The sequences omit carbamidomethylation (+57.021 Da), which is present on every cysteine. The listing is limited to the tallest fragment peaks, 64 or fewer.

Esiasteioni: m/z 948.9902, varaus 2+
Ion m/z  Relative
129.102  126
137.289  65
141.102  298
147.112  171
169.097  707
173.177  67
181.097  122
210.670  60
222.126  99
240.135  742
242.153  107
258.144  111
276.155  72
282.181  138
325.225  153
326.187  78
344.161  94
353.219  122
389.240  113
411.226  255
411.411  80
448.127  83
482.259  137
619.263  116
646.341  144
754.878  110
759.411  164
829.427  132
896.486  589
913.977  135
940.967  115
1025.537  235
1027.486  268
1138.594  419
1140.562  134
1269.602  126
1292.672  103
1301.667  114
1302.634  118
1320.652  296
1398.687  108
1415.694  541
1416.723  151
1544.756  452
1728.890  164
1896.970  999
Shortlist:
#1 APALENYLEHLQELEK - high, 99%
Modifications: none | Elemental formula: C85H133N21O28 | Bonds covered: 13 of 15 | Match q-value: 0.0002 | Neutral mass: 1895.966 Da | Order not fixed by the main ion series: A1-P2, Q12-E13
Annotated peaks:
| m/z | ion |
|---|---|
| 147.112 | y1 |
| 276.155 | y2 |
| 389.240 | y3 |
| 646.341 | y5 |
| 759.411 | y6 |
| 896.486 | y7 |
| 1025.537 | y8 |
| 1138.594 | y9 |
| 1301.667 | y10 |
| 1415.694 | y11 |
| 1544.756 | y12 |
| 829.427 | y13^2 |
| 1728.890 | y14 |
| 169.097 | b2 |
| 240.135 | b3 |
| 353.219 | b4 |
| 482.259 | b5 |
| 754.878 | b13^2 |
| 129.102 | y1-H2O |
| 258.144 | y2-H2O |
| 1398.687 | y11-NH3 |
| 222.126 | b3-H2O |
| 141.102 | a2 |
| 325.225 | a4 |
| 1896.970 | parent |
| 282.181 | internal PAL |
| 411.226 | internal PALE |

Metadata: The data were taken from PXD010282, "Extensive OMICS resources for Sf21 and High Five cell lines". Organisms in this study: Spodoptera frugiperda and Trichoplusia ni. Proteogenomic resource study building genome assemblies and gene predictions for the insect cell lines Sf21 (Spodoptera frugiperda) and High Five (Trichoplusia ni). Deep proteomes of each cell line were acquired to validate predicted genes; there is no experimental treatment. Digested with trypsin. The software merged each recognised isotope cluster into one peak at charge 1.